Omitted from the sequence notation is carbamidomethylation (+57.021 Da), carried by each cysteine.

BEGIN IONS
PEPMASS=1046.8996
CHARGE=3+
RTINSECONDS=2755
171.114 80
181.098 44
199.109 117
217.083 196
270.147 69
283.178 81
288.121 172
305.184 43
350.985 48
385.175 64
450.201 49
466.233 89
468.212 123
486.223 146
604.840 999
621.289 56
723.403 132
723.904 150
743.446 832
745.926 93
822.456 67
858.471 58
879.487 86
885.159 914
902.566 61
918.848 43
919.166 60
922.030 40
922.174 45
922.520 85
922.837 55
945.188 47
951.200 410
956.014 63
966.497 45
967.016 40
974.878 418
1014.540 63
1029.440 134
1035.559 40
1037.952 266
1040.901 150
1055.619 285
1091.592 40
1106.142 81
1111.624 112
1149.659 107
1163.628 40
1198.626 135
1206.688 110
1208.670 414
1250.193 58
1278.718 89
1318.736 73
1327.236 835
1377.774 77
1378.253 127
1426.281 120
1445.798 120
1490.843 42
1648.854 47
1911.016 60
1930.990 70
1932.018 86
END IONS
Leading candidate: TDAPTPGSNSTPGLRPVPGKPPGVDPLASSLR
Assignment confidence: secure, 99%
PTMs: none | Chemical formula: C136H224N40O45 | Mass error: +9.6 ppm | Share of listed intensity explained: 66% | Backbone bonds with an ion: 16 of 31 | Protein: Transducin-like enhancer protein 4 (TLE4, Q04727) | Protein positions: 330-361 | Residues whose order the peaks leave open: T1-D2, P12-L14, R15-V17, P18-K20, P22-V24, P26-R32
Fragment assignments: {"171.11": "internal-GL", "181.10": "internal-PT-H2O", "199.11": "internal-PT", "217.08": "b2", "270.15": "internal-APT", "283.18": "internal-PGK", "288.12": "b3", "385.18": "b4", "466.23": "internal-PPGVD", "468.21": "b5-H2O", "486.22": "b5", "604.84": "y12^2", "743.45": "y7", "745.93": "y15^2", "858.47": "y8", "922.03": "y18^2", "974.88": "y30^3", "1014.54": "b21^2", "1029.44": "b11", "1040.90": "prec-H2O^3", "1055.62": "y21^2", "1106.14": "y22^2", "1111.62": "y11", "1149.66": "y23^2", "1198.63": "b25^2", "1206.69": "y24^2", "1208.67": "y12", "1250.19": "y25^2", "1278.72": "y26^2", "1327.24": "y27^2", "1377.77": "y28^2", "1426.28": "y29^2", "1490.84": "y15", "1648.85": "b17", "1930.99": "b20"}

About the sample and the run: Derived from Homo sapiens. Cleaved with trypsin. Fragmentation = HCD.